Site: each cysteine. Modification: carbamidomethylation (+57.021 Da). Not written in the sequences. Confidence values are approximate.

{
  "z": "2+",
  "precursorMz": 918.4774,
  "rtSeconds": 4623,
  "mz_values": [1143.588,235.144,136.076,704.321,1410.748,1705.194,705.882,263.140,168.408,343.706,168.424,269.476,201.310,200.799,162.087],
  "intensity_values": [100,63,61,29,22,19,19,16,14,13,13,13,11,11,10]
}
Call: VYYPGLPTHPNHELAK
Probability: 60%
Next best: other (confidence 40%)
Peak assignments:
Y immonium 136.076
a2 235.144
b2 263.140
y13++ 705.882
y10 1143.588
y13 1410.748

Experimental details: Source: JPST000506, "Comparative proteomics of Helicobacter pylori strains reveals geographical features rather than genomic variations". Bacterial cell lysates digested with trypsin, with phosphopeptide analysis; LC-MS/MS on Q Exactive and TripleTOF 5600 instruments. Conditions of this sample: organism: Helicobacter pylori. Enzymatic digestion was performed using trypsin.